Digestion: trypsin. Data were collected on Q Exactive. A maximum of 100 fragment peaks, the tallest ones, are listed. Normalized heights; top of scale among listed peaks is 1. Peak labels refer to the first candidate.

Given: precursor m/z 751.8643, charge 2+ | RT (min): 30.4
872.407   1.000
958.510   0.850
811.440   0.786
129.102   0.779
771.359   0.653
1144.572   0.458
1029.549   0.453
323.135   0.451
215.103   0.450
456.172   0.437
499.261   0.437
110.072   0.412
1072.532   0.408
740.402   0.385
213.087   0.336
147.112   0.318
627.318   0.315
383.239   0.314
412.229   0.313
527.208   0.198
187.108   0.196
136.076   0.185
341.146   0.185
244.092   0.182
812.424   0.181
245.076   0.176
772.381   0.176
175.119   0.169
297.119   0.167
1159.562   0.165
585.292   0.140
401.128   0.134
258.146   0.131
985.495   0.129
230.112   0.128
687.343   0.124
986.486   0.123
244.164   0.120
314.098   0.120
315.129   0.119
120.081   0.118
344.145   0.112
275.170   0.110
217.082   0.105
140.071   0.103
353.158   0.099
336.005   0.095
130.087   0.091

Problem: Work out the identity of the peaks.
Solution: 110.072 imm. H, 120.081 imm. F, 129.102 y1-H2O, 130.087 y1-NH3, 147.112 y1, 213.087 b2-H2O, 230.112 TQ internal, 244.092 QD internal, 258.146 y2-NH3, 275.170 y2, 315.129 QDA internal, 341.146 b3-H2O, 353.158 QSH internal, 412.229 y3, 456.172 b4-H2O, 499.261 y4, 527.208 b5-H2O, 627.318 y5, 687.343 y12 2+, 740.402 y6, 811.440 y7, 958.510 y8, 1029.549 y9, 1144.572 y10

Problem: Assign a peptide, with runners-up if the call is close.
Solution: ETQDAFALQSHQK [99%]